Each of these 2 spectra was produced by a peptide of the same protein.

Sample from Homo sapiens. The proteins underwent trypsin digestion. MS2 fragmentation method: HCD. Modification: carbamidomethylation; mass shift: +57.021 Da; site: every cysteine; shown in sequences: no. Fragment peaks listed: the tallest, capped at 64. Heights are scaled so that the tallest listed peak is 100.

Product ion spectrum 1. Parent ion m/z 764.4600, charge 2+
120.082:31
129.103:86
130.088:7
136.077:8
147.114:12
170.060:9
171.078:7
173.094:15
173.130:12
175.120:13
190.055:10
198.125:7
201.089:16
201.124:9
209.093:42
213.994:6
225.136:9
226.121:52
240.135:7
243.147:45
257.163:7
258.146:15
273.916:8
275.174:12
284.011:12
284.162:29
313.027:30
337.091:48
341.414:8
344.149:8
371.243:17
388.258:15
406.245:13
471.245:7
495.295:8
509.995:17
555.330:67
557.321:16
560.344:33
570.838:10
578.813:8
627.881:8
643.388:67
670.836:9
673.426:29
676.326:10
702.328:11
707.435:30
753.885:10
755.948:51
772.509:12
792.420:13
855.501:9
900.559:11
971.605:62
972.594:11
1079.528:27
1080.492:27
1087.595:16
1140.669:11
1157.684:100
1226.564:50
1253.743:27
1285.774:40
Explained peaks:
mz,ion
1157.684,y10
129.103,y1-18
643.388,y11^2
971.605,y9
226.121,b2-17
755.948,p-17^2
243.147,b2
1285.774,y11
560.344,y5
707.435,y12^2
673.426,y6
1253.743,b11
371.243,b3
557.321,b4
173.094,internal-TA
258.146,y2-17
388.258,y3
275.174,y2
772.509,y7
147.114,y1
1140.669,b10
900.559,y8
570.838,b10^2
225.136,b2-18
855.501,b7
257.163,y2-18
130.088,y1-17
Peptide call: NKKWAQVLTALQK
ID confidence: near certain, 99%

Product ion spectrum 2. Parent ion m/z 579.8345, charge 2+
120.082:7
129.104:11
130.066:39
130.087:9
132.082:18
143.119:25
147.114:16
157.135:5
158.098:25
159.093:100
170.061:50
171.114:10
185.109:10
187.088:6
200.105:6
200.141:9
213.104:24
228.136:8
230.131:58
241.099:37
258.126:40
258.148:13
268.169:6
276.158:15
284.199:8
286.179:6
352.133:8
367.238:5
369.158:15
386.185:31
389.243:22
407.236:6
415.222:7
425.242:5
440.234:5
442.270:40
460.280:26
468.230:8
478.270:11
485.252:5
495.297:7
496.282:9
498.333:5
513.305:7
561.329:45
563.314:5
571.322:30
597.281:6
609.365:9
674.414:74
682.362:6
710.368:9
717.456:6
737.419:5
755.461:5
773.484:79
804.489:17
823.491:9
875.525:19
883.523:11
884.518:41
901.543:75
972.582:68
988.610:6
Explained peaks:
mz,ion
159.093,imm(W)
773.484,y7
901.543,y8
674.414,y6
972.582,y9
230.131,a2
561.329,y5
884.518,y8-17
258.126,b2
442.270,y8-18^2
386.185,b3
571.322,p-17^2
460.280,y4
389.243,y3
147.114,y1
276.158,y2
369.158,b3-17
258.148,y2-18
129.104,y1-18
130.087,y1-17
200.141,internal-QV-28
228.136,internal-QV
468.230,b4-17
415.222,internal-TALQ(deam)
286.179,internal-LTA
200.105,internal-AQ
682.362,b6-17
268.169,internal-LTA-18
485.252,b4
Peptide call: WAQVLTALQ(deam)K
ID confidence: near certain, 99%

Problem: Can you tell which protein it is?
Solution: TBC1 domain family member 14 (TBC1D14, Q9P2M4).

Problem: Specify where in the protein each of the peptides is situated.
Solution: NKKWAQVLTALQK (667-679), WAQVLTALQK (670-679).

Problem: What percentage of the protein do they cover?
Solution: Coverage: 13 of 693 residues, 2%.